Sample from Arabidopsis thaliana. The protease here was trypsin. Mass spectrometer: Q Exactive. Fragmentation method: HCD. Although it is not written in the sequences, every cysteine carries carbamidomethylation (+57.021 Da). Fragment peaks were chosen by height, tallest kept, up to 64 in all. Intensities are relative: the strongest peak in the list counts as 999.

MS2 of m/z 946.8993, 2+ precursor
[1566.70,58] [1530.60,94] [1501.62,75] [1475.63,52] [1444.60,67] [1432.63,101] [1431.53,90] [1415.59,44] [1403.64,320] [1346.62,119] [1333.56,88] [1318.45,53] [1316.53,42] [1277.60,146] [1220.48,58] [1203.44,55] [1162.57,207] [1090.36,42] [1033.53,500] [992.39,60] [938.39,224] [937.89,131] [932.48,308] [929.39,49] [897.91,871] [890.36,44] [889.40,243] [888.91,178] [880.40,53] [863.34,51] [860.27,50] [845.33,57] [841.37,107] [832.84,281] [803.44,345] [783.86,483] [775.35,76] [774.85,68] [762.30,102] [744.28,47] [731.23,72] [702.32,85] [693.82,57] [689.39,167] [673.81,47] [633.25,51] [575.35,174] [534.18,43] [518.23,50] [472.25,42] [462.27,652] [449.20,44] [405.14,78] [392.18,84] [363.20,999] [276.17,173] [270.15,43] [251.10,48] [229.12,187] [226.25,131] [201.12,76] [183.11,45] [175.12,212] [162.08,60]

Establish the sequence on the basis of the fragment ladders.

The precursor's neutral mass is 1891.784 Da, given m/z 946.8993 and charge 2+.

y series from the C-terminal end, starting value H2O + H+ (19.018):
y1 175.12: +156.10 = R
y2 276.17: +101.05 = T
y3 363.20: +87.03 = S
y4 462.27: +99.07 = V
y5 575.35: +113.08 = L/I
y6 689.39: +114.04 = N
y7 803.44: +114.05 = N
y8 932.48: +129.04 = E
y9 1033.53: +101.05 = T
y10 1162.57: +129.04 = E
y11 1277.60: +115.03 = D
y12 1444.60: +167.00 = S(+79.97)
y13 1501.62: +57.02 = G
Beyond the last y ion, up to the whole peptide (MH+): 391.17 = a gap that this step does not resolve

For the b series, read from the N-terminus and start from a proton (1.007):
b2 229.12: +228.11 = maybe D + L/I, or E + V, or M + P; order not shown
b3 392.18: +163.06 = Y
b4 449.20: +57.02 = G
b? 731.23: +282.03 = a gap that this step does not resolve
b? 860.27: +129.04 = E
b? 1090.36: +230.09 = maybe E + T, or M + V; order not shown
b? 1318.45: +228.09 = maybe M + P, or N + N; order not shown
b? 1431.53: +113.08 = L/I
b? 1530.60: +99.07 = V
Remaining mass between the last b ion and MH+ - H2O: 344.18 = a gap that this step does not resolve

Reading, N- to C-terminus: [228.11 Da]YGS[+79.9663]DETENNLVSTR (unresolved stretches are given as masses). Each L may be isoleucine.

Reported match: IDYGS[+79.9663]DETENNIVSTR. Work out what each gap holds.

228.11 Da is ID, whose residues add up to 228.111.
Calculated mass 1891.784 Da; observed 1891.784 Da.

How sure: 99%
Labelled peaks: 175.12 -> y1+; 276.17 -> y2+; 363.20 -> y3+; 462.27 -> y4+; 575.35 -> y5+; 689.39 -> y6+; 803.44 -> y7+; 932.48 -> y8+; 1033.53 -> y9+; 1162.57 -> y10+; 1277.60 -> y11+; 1444.60 -> y12+; 1501.62 -> y13+; 832.84 -> y14++; 890.36 -> y15++; 229.12 -> b2+; 392.18 -> b3+; 449.20 -> b4+; 731.23 -> b6+; 860.27 -> b7+; 1090.36 -> b9+; 1318.45 -> b11+; 1431.53 -> b12+; 1530.60 -> b13+; 1346.62 -> y12-H3PO4+; 673.81 -> y12-H3PO4++; 1403.64 -> y13-H3PO4+; 702.32 -> y13-H3PO4++; 1566.70 -> y14-H3PO4+; 783.86 -> y14-H3PO4++; 841.37 -> y15-H3PO4++; 518.23 -> b5-H3PO4+; 633.25 -> b6-H3PO4+; 762.30 -> b7-H3PO4+; 863.34 -> b8-H3PO4+; 992.39 -> b9-H3PO4+; 1220.48 -> b11-H3PO4+; 1333.56 -> b12-H3PO4+; 1432.63 -> b13-H3PO4+; 201.12 -> a2+; 897.91 -> p-H3PO4++; 937.89 -> p-H2O++; 938.39 -> p-NH3++